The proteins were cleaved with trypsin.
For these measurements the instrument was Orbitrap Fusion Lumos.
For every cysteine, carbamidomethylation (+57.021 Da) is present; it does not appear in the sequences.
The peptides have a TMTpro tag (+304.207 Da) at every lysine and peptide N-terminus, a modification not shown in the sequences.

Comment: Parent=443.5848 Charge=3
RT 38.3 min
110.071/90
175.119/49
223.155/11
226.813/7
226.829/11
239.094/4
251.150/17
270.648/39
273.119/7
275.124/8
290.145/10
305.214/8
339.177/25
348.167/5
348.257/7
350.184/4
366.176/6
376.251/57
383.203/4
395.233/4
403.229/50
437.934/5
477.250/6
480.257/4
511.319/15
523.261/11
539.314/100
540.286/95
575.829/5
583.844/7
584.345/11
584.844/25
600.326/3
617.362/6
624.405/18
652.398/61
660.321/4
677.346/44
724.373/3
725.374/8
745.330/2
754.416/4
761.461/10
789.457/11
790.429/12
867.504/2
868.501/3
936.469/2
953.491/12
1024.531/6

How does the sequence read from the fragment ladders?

Precursor: m/z 443.5848; charge: 3+; neutral mass: 1327.733 Da.

y-ion ladder, read starting at the C-terminus, from H2O plus a proton (19.018):
y1 175.119: +156.101 = R
y2 290.145: +115.026 = D
y3 403.229: +113.084 = L/I
y4 540.286: +137.057 = H
y5 677.346: +137.060 = H
y6 790.429: +113.083 = L/I
y7 953.491: +163.062 = Y
From the last y ion up to MH+: 375.25 = A with the terminal +304.21

Series: b; read from: N-terminus; start: a proton (1.007):
b1 376.251: +375.244 = A with the terminal +304.21
b2 539.314: +163.063 = Y
b3 652.398: +113.084 = L/I
b4 789.457: +137.059 = H

The peptide assignment is AYLHHLDR, for which the calculated mass is 1327.732 Da. Telling L from I takes more than these masses.

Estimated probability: 0.99
Ion assignments: immonium H 110.071, y(1) 175.119, internal-LH-28 223.155, internal-LH 251.150, y(4)(2+) 270.648, y(2)-17 273.119, internal-HH 275.124, y(2) 290.145, cleaved tag 305.214, y(5)(2+) 339.177, a(1) 348.257, internal-HLD 366.176, b(1) 376.251, b(4)(2+) 395.233, y(3) 403.229, y(7)(2+) 477.250, a(2) 511.319, y(4)-17 523.261, b(2) 539.314, y(4) 540.286, a(3) 624.405, b(3) 652.398, y(5)-17 660.321, y(5) 677.346, a(4) 761.461, b(4) 789.457, y(6) 790.429, y(7)-17 936.469, y(7) 953.491